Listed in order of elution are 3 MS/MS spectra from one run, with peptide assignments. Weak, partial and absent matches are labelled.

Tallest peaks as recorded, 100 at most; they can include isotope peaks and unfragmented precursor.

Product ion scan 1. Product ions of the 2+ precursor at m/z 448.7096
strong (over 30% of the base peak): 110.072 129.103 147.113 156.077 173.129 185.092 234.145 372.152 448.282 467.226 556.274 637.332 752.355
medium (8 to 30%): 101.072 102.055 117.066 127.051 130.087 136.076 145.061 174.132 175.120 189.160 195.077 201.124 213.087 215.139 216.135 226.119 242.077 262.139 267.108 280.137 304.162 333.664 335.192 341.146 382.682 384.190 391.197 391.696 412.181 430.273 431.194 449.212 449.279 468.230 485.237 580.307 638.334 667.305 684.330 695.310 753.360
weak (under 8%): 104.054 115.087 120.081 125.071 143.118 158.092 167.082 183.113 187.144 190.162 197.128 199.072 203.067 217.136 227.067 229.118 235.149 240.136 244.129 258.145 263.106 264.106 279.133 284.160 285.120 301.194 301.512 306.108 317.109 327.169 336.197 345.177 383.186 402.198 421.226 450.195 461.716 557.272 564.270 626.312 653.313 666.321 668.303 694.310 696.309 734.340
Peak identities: y1 +R 175.12; y2 +E 304.16; y3 +Y 467.23; y4 +I 580.31; y5 +G 637.33; y6 +D 752.36; b2 +GS 145.06; b4 +DG 317.11; y1-NH3 158.09; y3-H2O 449.21; y6-H2O 734.34; b2-H2O 127.05; b3-H2O 242.08; b5-H2O 412.18; a2 117.07; immonium E 102.06; immonium Y 136.08; y3 13C 468.23; y5 13C 638.33; y6 13C 753.36
Rank 1: GSDGIYER - high
Mods: none
Chemical formula: C37H57N11O15
Precursor mass error: +1.2 ppm
Intensity explained: 24%
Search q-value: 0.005
Organism: Gallus gallus
Residues whose order the peaks leave open: G1-S2

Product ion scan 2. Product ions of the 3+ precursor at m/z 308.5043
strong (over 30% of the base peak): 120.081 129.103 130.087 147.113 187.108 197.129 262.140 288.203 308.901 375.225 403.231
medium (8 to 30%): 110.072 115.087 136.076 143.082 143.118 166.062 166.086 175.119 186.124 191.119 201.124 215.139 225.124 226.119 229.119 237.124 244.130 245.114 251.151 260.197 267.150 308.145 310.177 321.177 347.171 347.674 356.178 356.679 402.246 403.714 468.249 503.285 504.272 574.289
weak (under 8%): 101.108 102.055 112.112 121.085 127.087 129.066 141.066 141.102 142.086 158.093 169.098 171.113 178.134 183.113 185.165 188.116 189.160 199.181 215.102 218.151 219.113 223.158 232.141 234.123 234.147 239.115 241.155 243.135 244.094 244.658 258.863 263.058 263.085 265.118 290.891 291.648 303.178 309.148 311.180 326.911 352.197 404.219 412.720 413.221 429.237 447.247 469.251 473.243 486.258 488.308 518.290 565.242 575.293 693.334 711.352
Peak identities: no assignments
Rank 1: none found

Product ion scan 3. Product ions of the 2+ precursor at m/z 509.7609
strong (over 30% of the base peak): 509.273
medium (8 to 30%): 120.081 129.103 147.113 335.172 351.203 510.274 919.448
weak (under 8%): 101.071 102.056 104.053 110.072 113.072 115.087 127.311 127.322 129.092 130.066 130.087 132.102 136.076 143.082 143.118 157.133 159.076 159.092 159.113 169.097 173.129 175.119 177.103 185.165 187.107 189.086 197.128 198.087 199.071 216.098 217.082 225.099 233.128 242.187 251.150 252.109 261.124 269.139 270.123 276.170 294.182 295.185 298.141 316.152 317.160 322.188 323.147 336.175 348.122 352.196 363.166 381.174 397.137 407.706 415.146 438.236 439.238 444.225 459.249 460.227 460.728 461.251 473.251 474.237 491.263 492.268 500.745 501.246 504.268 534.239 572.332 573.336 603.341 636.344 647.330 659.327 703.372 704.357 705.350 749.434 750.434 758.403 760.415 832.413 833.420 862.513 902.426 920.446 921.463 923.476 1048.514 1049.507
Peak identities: y1 +R 175.12; y4 +TAN 461.25; y6 +LE 703.37; y6++ 352.20; y7 +E 832.41; y8 +S 919.45; y8++ 460.23; b2 +VS 187.11; b3 +E 316.15; b6 +LET 659.33; y4-NH3 444.23; y7-H2O++ 407.71; y8-NH3 902.43; b2-H2O 169.10; b3-H2O 298.14; a2 159.11; immonium E 102.06; y8++ 13C 460.73; y7 13C 833.42; y8 13C 920.45
Rank 1: VSELETANR - moderate; else VSQHC(cam)FIK - very low
The fragments do not clearly separate these candidates.

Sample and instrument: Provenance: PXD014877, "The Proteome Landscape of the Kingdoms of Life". Recorded for this sample: organism: Gallus gallus; fraction: high-pH fraction 7. Proteolysis: trypsin. Instrument: Q Exactive; fragmentation: HCD.